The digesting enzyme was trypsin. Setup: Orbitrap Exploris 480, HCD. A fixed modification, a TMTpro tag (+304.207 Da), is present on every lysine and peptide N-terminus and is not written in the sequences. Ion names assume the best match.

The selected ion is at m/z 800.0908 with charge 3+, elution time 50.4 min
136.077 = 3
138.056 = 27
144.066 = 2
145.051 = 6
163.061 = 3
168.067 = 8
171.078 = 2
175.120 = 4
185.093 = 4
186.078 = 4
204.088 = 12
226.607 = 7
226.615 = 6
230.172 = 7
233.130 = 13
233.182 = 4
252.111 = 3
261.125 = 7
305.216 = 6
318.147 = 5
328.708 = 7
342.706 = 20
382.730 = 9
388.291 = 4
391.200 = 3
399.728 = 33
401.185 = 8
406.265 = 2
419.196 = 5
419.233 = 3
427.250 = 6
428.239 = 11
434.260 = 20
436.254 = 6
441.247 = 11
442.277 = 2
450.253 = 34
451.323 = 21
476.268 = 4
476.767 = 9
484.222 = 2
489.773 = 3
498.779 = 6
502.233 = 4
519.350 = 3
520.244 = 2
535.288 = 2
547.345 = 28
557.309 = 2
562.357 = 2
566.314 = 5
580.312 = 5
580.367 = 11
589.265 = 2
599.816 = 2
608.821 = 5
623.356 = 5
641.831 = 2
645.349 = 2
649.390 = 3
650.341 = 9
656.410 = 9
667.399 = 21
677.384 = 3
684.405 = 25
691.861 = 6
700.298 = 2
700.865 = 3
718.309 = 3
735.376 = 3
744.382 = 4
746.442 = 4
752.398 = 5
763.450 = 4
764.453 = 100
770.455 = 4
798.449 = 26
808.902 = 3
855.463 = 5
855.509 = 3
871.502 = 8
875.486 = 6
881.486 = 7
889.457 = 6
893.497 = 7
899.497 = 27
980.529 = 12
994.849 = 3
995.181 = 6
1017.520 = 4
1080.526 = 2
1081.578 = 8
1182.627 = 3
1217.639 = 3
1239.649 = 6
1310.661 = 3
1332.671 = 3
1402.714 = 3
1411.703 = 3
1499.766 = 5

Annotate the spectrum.
451.323 → y1 +K
580.367 → y2 +E
667.399 → y3 +S
764.453 → y4 +P
382.730 → y4++
893.497 → y5 +E
980.529 → y6 +S
1081.578 → y7 +T
1182.627 → y8 +T
1239.649 → y9 +G
1402.714 → y10 +Y
1499.766 → y11 +P
434.260 → b1 +E
547.345 → b2 +L
684.405 → b3 +H
342.706 → b3++
798.449 → b4 +N
399.728 → b4++
899.497 → b5 +T
450.253 → b5++
498.779 → b6++ +P
580.312 → b7++ +Y
608.821 → b8++ +G
562.357 → y2-H2O
649.390 → y3-H2O
746.442 → y4-H2O
875.486 → y5-H2O
881.486 → b5-H2O
441.247 → b5-H2O++
489.773 → b6-H2O++
599.816 → b8-H2O++
650.341 → b9-H2O++
700.865 → b10-H2O++
744.382 → b11-H2O++
808.902 → b12-H2O++
406.265 → a1
519.350 → a2
656.410 → a3
770.455 → a4
871.502 → a5
185.093 → internal-PS
233.130 → internal-PY-CO
252.111 → internal-HN
261.125 → internal-PY
318.147 → internal-PYG
419.196 → internal-TPYG
520.244 → internal-PYGTT
136.077 → Y immonium
305.216 → cleaved tag

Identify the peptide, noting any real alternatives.
ELHNTPYGTTSEPSEK (0.99)

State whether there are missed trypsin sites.
No missed sites.

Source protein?
BTB/POZ domain-containing protein KCTD5 (Kctd5, Q8VC57), residues 208 to 223.

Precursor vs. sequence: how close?
Theoretical m/z = 800.0842, thus error = +8.2 ppm.